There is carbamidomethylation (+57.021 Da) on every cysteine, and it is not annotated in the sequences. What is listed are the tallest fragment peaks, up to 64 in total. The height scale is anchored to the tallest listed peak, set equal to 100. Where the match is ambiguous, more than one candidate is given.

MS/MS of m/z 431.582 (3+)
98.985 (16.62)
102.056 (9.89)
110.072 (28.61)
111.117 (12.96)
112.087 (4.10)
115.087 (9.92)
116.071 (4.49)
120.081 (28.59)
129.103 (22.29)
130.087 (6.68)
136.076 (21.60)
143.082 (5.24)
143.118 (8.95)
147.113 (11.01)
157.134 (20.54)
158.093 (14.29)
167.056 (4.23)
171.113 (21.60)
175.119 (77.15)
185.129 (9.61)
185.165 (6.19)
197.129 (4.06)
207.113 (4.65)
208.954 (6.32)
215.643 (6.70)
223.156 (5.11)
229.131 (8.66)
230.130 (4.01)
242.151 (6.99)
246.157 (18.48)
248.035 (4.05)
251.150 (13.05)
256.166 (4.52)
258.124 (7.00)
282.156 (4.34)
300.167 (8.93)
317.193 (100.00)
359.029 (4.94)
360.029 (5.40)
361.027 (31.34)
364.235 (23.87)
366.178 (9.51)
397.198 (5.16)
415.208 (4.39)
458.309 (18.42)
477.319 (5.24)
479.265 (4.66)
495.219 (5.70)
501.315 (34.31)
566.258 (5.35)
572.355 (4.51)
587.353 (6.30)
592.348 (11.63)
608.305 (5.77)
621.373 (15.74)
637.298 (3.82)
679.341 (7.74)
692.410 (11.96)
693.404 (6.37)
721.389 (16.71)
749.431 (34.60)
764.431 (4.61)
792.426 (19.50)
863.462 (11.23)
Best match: LLHLDEAAIAAR
Conf.: 99%
Also possible: none
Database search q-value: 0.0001; Residues whose order the peaks leave open: L1-H3
Assignments: 175.119 y1 +R, 246.157 y2 +A, 317.193 y3 +A, 215.643 y4²⁺ +I, 501.315 y5 +A, 572.355 y6 +A, 364.235 b3 +LLH, 477.319 b4 +L, 592.348 b5 +D, 721.389 b6 +E, 792.426 b7 +A, 863.462 b8 +A, 158.093 y1-NH3, 229.131 y2-NH3, 300.167 y3-NH3, 764.431 a7, 115.087 internal-AA-CO, 143.082 internal-AA, 157.134 internal-AI-CO, 185.129 internal-AI, 223.156 internal-LH-CO, 251.150 internal-LH, 256.166 internal-AAI, 366.178 internal-HLD, 479.265 internal-LHLD, 495.219 internal-HLDE, 102.056 immonium E, 110.072 immonium H, 112.087 immonium R-NH3

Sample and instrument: Derived from Moorella thermoacetica ATCC 39073. Conditions of this sample: strain: ATCC 39073; material: spores; treatment: sporulation at 55 °C; medium: meat liver agar; extract: total spore protein extract. enzyme=trypsin. The fragmentation method was HCD, and the measurements were made on Exactive Plus.